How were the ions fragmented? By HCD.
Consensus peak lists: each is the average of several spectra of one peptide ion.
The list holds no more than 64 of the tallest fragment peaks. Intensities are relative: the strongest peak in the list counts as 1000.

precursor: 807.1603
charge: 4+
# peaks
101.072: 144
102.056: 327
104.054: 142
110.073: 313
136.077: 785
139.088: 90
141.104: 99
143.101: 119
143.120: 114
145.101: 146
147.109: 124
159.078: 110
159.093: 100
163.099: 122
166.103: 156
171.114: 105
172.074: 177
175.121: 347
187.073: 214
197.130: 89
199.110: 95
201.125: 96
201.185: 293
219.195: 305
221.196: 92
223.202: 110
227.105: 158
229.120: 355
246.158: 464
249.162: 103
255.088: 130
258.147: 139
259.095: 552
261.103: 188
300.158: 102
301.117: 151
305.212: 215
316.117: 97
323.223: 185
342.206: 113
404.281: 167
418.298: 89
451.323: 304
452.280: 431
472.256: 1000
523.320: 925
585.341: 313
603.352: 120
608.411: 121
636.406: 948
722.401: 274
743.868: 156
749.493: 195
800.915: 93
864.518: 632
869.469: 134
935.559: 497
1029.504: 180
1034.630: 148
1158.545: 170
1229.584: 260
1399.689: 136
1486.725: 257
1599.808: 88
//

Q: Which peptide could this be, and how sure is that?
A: (+304.21)-FAIIDAVNGEEYLSGLAEC(+57.02)FHLPEAR
Match probability: 0.99

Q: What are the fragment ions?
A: {"y4": 472.256, "b3": 636.406, "b2": 523.320, "imm. Y": 136.077, "b5": 864.518, "internal-EE": 259.095, "b6": 935.559, "y2": 246.158, "b1": 452.280, "internal-ID": 229.120, "y1": 175.121, "imm. E": 102.056, "y5": 585.341, "imm. H": 110.073, "y6": 722.401, "y10": 1229.584, "y13": 1486.725, "intact tag": 305.212, "internal-DA": 187.073, "b4": 749.493, "y8": 1029.504, "internal-NG": 172.074, "y9": 1158.545, "internal-PE": 227.105, "y13(2+)": 743.868, "internal-NGE": 301.117, "b7": 1034.630, "internal-LSG": 258.147, "y12": 1399.689, "y7": 869.469, "a3": 608.411, "internal-AV-CO": 143.120, "internal-IID": 342.206, "internal-DA-CO": 159.078, "internal-AV": 171.114, "internal-IDA": 300.158, "internal-GEE": 316.117, "internal-LS": 201.125, "internal-PE-CO": 199.110, "y14": 1599.808}